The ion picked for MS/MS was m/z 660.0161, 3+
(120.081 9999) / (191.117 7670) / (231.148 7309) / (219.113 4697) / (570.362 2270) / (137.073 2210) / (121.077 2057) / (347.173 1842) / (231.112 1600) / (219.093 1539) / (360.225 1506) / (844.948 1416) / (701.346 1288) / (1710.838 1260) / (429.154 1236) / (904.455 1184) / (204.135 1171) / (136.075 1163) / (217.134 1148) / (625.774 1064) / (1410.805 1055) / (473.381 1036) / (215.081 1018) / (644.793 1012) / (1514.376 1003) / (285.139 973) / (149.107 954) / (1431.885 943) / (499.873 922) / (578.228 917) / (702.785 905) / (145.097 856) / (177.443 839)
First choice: AFAGTVNIDFEKDPIGVGK
Match probability: 90%
Lower-ranked matches: -
PTMs: none
Molecular formula: C90H140N22O28
Share of listed intensity explained: 46%
Bonds covered: 6 of 18
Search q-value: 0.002
Precursor neutral mass: 1977.026 Da
Peptide ends: one end was not made by the enzyme
Residues the ladder does not order: A1-F2, T5-D13, P14-I15, G16-V17, G18-K19
Fragment annotation: {"120.081": "imm. F", "191.117": "a2", "204.135": "y2", "219.113": "b2", "347.173": "b4", "360.225": "y4", "570.362": "y6", "844.948": "y16^2"}

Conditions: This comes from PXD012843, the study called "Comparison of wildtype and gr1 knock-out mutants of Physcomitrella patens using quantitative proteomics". Biological source: Physcomitrium patens. The sample: material: protonema; treatment: high light; time: 1 h; mixed genotypes: wild type background (plastid roGFP2 sensor line) and gr1 knockout. Digestion of the proteins employed trypsin. MS instrument: Q Exactive | fragmentation: HCD.